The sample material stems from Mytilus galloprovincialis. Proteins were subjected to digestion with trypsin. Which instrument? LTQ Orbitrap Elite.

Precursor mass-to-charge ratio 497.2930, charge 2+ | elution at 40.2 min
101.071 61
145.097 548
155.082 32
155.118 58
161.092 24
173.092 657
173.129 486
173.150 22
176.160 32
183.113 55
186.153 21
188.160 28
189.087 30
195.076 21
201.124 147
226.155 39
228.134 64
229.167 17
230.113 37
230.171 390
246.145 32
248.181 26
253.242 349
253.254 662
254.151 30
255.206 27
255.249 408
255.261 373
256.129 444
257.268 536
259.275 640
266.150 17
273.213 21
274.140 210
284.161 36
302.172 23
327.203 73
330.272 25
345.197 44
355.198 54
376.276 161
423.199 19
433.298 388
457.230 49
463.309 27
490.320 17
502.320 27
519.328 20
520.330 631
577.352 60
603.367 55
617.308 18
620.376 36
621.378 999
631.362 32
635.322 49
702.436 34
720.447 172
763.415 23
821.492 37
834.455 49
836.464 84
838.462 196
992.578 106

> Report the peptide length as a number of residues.
It has 8 residues.

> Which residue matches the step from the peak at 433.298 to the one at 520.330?
Observed difference: 87.032. Matching residue: serine (S). Residue mass: 87.032.

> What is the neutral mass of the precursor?
It comes to 992.571 Da, via (m/z − 1.00728) × 2.

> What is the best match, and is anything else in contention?
TATVTSGK(tmt)
Posterior probability: 99%
Next best: n/a

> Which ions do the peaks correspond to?
ion	m/z
a2	145.10
b2-H2O	155.08
int(TS-CO)	161.09
b2	173.09
int(TV-CO)	173.13
int(TV-H2O)	183.11
int(TS)	189.09
int(TV)	201.12
whole tag	230.17
a3	246.15
b3-H2O	256.13
b3	274.14
int(TVT-H2O)	284.16
int(TVT)	302.17
b4-H2O	355.20
y1	376.28
y2	433.30
y3-H2O	502.32
y3	520.33
y4-H2O	603.37
y4	621.38
y5-H2O	702.44
y5	720.45
y6	821.49

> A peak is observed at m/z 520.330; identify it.
Identity of m/z 520.330: y3 - the last 3 residues (SGK), charge 1+.

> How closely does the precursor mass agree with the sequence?
Error in ppm: +0.9 (calculated m/z 497.2925).

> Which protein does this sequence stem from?
Presequence protease, mitochondrial (MGAL_10B043687, A0A8B6HQP2), residues 570 to 577; the same sequence is also encoded elsewhere (other genes: 1).

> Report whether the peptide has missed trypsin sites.
No missed sites.